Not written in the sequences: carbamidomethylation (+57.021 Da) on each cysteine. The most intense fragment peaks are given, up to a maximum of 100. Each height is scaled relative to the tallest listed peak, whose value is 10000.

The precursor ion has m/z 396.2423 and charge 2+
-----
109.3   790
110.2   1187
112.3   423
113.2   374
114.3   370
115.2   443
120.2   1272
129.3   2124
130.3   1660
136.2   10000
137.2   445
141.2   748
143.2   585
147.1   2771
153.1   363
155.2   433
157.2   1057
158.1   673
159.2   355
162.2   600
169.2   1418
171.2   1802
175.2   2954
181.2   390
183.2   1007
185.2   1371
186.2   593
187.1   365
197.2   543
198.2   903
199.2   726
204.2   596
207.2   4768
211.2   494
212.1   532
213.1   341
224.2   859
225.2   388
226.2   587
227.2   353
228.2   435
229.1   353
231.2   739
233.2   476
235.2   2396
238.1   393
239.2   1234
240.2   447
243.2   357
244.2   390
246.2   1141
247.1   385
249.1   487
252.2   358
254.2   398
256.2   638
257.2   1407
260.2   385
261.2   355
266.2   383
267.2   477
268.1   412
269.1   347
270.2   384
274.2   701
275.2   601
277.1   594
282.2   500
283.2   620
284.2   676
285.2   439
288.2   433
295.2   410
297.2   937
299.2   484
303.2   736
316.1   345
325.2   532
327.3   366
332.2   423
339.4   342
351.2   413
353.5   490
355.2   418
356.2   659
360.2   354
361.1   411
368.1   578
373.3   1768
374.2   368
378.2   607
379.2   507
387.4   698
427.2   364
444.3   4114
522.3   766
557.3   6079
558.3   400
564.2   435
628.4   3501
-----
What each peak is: 175.2 [y1 +R], 274.2 [y2 +V], 373.3 [y3 +V], 444.3 [y4 +A], 557.3 [y5 +L], 628.4 [y6 +A], 235.2 [b2 +YA], 157.2 [y1-H2O], 257.2 [y2-NH3], 207.2 [a2], 374.2 [y3 isotope], 558.3 [y5 isotope]
ID: YALAVVR [very high]
Modifications: none | Elemental formula: C37H62N10O9 | Calculated monoisotopic mass: 790.4701 Da | Error: -0.1 ppm

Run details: The sample originates from Salmonella phage SPN3US. Recorded for this sample: material: cells; medium: M9CA medium with glucose. The digestion used trypsin. Measurements were performed with Orbitrap Fusion Lumos as the instrument. The fragment scans are low resolution (about ±0.5 m/z).